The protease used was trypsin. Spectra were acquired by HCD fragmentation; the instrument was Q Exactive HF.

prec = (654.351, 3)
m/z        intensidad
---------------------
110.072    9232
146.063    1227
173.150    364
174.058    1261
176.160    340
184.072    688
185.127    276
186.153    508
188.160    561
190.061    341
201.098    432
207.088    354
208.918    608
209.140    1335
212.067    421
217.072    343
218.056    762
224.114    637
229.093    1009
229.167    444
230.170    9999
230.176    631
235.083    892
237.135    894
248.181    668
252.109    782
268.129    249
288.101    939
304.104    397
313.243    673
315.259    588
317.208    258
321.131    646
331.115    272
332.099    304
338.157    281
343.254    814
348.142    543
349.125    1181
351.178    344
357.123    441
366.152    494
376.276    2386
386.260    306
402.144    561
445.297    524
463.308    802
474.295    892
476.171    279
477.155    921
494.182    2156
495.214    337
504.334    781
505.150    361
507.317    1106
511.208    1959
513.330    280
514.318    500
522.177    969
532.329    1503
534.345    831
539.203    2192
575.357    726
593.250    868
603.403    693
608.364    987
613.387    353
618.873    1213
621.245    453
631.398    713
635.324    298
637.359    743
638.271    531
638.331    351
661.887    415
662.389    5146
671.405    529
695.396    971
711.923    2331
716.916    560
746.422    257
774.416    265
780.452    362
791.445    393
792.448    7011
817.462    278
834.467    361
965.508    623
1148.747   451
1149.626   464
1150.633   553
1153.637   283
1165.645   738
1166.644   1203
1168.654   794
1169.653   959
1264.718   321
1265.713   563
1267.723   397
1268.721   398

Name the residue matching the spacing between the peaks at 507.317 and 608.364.
For a gap of 101.047, the match is threonine (T), with residue mass 101.048.

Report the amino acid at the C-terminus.
Residue: lysine (K).

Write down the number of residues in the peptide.
It contains 13 residues.

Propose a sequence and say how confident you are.
  [Acetyl]-MNNHVSSK[TMT6plex]PSTMK[TMT6plex] | 99%

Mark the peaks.
376.276	y1
507.317	y2
608.364	y3
695.396	y4
792.448	y5
575.357	y6++
618.873	y7++
662.389	y8++
711.923	y9++
780.452	y10++
174.058	b1
288.101	b2
402.144	b3
539.203	b4
638.271	b5
522.177	b4-NH3
621.245	b5-NH3
146.063	a1
511.208	a4
201.098	int. NN-CO
209.140	int. HV-CO
224.114	int. NH-CO
229.093	int. NN
237.135	int. HV
252.109	int. NH
351.178	int. NHV
366.152	int. NNH
445.297	int. SK[TMT6plex]
514.318	int. SSK[TMT6plex]-H2O
532.329	int. SSK[TMT6plex]
631.398	int. VSSK[TMT6plex]
110.072	immonium H
230.170	tag ion

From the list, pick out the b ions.
b1, b2, b3, b4 and b5.